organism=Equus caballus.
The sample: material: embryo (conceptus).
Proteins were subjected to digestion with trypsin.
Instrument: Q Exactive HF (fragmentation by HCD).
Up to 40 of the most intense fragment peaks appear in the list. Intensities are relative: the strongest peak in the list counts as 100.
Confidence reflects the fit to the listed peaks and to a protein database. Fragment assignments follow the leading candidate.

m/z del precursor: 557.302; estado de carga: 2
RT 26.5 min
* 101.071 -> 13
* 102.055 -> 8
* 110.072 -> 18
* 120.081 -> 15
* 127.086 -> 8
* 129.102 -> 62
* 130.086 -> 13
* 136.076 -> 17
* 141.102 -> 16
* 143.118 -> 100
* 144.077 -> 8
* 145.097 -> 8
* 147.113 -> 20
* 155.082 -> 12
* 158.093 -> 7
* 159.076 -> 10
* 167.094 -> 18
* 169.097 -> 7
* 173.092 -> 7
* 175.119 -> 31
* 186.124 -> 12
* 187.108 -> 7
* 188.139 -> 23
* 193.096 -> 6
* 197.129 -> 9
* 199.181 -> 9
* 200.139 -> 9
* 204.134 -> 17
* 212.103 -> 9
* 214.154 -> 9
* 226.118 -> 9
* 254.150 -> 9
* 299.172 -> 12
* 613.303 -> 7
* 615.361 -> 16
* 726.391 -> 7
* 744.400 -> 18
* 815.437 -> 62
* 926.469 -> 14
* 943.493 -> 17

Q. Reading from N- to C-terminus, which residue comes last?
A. Arginine, symbol R.

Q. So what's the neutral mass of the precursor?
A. It is 1112.589 Da, since (m/z − 1.00728) × 2 gives that value.

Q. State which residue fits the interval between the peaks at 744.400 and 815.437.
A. Measured gap 71.037 versus residue mass 71.037: a match to alanine (A).

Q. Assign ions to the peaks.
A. y1 at 175.119 | y5 at 615.361 | y6 at 744.400 | y7 at 815.437 | y8 at 943.493 | b2 at 299.172 | y1-NH3 at 158.093 | y6-H2O at 726.391 | y8-NH3 at 926.469 | a1 at 143.118 | imm Q at 101.071 | imm E at 102.055

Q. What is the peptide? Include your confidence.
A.
- [Carbamidomethyl]-LQAEAQQLR (prob. 90%)

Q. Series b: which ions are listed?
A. b2.